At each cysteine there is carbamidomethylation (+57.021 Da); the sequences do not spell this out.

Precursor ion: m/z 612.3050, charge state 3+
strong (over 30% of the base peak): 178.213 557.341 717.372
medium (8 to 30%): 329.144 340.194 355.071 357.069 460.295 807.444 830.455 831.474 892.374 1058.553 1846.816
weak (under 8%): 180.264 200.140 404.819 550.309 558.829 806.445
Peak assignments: 460.295 (y3 +K(+114.04)AK) | 557.341 (y4 +P) | 717.372 (y5 +C) | 830.455 (y6 +L) | 1058.553 (y8 +DI) | 329.144 (b3 +VND) | 892.374 (b8) | 200.140 (y2-H2O)
Proposed sequence: VNDFETADILCPK(+114.04)AK
Estimated confidence: firm, 98%
Competing matches: n/a
Calculated monoisotopic mass: 1833.8931 Da; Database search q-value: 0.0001; From protein: Kinetochore protein Nuf2 (NUF2, Q9BZD4); Location: 101-115; Observed mass: 1833.893 Da; Order not fixed by the main ion series: V1-D3, F4-A7, K13-K15

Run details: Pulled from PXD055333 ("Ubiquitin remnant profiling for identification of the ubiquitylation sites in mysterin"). The sample was obtained from Homo sapiens. Sample details: strain: HEK293T; material: cells; genotype: mysterin RING finger and RZ finger mutant (H4014N/H4509A) overexpression; extract: K-ε-GG ubiquitin remnant peptide enrichment. Peptides were generated by digestion with trypsin. Mass spectrometer Orbitrap Fusion Lumos, fragmentation HCD.